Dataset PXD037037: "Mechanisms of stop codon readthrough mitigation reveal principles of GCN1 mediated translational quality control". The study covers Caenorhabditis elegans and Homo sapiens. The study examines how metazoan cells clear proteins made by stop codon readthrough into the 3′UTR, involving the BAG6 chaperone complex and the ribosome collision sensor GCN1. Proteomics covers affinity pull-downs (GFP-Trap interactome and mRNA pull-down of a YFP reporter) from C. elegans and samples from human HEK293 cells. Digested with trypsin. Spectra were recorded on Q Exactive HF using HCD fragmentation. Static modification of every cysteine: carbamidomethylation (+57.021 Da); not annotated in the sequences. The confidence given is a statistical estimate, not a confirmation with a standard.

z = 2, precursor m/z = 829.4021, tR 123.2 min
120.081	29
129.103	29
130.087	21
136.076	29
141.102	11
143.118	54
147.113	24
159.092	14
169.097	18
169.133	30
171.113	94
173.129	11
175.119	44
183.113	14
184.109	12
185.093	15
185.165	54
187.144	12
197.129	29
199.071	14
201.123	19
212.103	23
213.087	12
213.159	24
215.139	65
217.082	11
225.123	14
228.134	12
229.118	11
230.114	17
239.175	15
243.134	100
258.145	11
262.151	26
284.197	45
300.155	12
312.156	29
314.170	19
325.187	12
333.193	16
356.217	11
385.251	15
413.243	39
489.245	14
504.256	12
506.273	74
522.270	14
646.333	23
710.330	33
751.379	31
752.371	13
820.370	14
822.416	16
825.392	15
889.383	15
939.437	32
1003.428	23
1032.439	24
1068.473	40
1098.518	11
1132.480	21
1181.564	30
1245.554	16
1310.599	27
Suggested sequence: AVIELENYGM(diox)PFSR
ID confidence: strong, 85%
Not ruled out: other (very weak, 15%)
Modified residues: dioxidation on M10
Matched intensity: 33%
Backbone bonds with an ion: 9 of 13
Taxon: Caenorhabditis elegans
Precursor neutral mass: 1656.790 Da
Order not fixed by the main ion series: A1-V2, Y8-M10, P11-F12
Annotated peaks:
- 120.081: imm. F
- 136.076: imm. Y
- 143.118: a2
- 171.113: b2
- 175.119: y1
- 262.151: y2
- 284.197: b3
- 356.217: int(IEL)
- 413.243: b4
- 489.245: y4-NH3
- 506.273: y4
- 889.383: y7
- 1003.428: y8
- 1132.480: y9
- 1245.554: y10